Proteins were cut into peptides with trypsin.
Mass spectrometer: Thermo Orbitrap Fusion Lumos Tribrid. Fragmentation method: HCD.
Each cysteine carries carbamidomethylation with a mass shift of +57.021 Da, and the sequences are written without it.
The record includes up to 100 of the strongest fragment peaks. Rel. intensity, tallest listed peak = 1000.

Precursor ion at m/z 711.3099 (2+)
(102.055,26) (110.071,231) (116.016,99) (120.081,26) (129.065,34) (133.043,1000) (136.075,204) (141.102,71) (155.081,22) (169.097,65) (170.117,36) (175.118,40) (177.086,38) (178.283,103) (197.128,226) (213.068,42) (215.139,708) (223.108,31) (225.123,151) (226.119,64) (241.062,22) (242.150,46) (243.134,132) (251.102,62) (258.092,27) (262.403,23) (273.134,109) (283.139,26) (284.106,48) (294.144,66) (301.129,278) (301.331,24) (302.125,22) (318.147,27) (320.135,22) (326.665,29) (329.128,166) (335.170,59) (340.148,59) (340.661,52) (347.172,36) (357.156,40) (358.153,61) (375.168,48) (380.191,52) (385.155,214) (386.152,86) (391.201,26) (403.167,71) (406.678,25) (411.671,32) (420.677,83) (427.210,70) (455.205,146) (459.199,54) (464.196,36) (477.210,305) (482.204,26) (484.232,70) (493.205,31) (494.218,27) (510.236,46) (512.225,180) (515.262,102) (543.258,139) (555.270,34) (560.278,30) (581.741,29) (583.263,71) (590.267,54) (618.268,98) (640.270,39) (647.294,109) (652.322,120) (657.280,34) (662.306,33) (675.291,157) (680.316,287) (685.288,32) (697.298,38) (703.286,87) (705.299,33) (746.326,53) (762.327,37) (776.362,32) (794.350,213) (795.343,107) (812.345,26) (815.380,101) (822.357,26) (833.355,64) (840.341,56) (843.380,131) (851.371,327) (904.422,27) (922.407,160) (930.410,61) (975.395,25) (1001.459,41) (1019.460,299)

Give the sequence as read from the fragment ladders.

In neutral form, the 2+ precursor at m/z 711.3099 has a mass of 1420.605 Da.

Take water plus a proton (19.018) as the start and read the y series from the C-terminus:
y2 177.086: +158.068 = possibly A + S, or G + T
y3 340.148: +163.062 = Y
y4 477.210: +137.062 = H
y5 640.270: +163.060 = Y
y6 697.298: +57.028 = G
y7 794.350: +97.052 = P
y8 851.371: +57.021 = G
y9 922.407: +71.036 = A
y10 1019.460: +97.053 = P
End of the y ladder to MH+: 402.15 = a gap, left open

We read the b series from the N-terminus, starting from a proton (1.007):
b2 243.134: +242.127 = possibly E + L/I, or K + N
b3 403.167: +160.033 = C(+57.02)

Putting the steps together: [242.127 Da]CPAGPGYHY[158.068 Da]. This is not a full sequence.

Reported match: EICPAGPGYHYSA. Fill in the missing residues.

242.127 = EI (calculated 242.127)
158.068 = SA (calculated 158.069)
Calculated mass 1420.608 Da; observed 1420.605 Da.

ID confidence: 0.99
Fragment assignments: y2 at 177.086; y3 at 340.148; y4 at 477.210; y5 at 640.270; y6 at 697.298; y7 at 794.350; y8 at 851.371; y9 at 922.407; y10 at 1019.460; y10^2 at 510.236; b2 at 243.134; b3 at 403.167; y4-H2O at 459.199; y8-H2O at 833.355; y10-H2O at 1001.459; b2-H2O at 225.123; b3-H2O at 385.155; b4-H2O at 482.204; a1 at 102.055; a2 at 215.139; a3 at 375.168; int PAG at 226.119; int AGPG at 283.139; int PGY at 318.147; int CPA at 329.128; int GYH at 358.153; int PAGPG at 380.191; int CPAG at 386.152; int PGYH at 455.205; int YHY at 464.196; int PAGPGY at 543.258; int PGYHY at 618.268; int PGYHYS at 705.299; immonium H at 110.071; immonium C(cam) at 133.043; immonium Y at 136.075